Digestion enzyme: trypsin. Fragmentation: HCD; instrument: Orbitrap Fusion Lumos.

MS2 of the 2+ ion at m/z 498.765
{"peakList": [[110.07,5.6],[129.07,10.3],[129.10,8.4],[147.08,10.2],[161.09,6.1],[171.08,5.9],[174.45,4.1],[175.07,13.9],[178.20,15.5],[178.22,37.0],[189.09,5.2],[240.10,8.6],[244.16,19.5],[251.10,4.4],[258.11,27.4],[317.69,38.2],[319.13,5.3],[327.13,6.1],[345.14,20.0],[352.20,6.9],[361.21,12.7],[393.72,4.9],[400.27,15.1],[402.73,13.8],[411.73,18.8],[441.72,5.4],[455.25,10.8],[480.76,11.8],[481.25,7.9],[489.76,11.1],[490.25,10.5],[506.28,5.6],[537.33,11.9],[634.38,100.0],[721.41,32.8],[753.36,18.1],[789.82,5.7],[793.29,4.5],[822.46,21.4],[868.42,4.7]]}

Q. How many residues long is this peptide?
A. Peptide length = 9 residues.

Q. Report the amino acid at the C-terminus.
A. The residue is lysine (K).

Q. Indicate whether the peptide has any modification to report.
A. None to report.

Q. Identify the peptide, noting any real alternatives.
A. SSTSPHRPK
Reliability: 99%
Lower-ranked matches: none close

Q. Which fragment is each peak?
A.
- immonium H, 110.07
- y1-18, 129.10
- a2, 147.08
- internal-ST-28, 161.09
- internal-ST-18, 171.08
- b2, 175.07
- internal-ST, 189.09
- y2, 244.16
- b3-18, 258.11
- y5^2, 317.69
- b4-18, 345.14
- y6-18^2, 352.20
- y6^2, 361.21
- y3, 400.27
- y7-18^2, 402.73
- y7^2, 411.73
- y8^2, 455.25
- parent-18^2, 489.76
- parent-17^2, 490.25
- y4, 537.33
- y5, 634.38
- y6, 721.41
- b7, 753.36
- y7, 822.46

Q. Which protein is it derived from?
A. Plasminogen (PLG, A0A5F7ZJ53), residues 128 to 136.

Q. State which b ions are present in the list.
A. b2 and b7.

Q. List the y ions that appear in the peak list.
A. y2, y3, y4, y5, y6, y7 and y8.

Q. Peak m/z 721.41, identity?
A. That's y6 at m/z 721.41, in other words the last 6 residues (SPHRPK), charge 1+.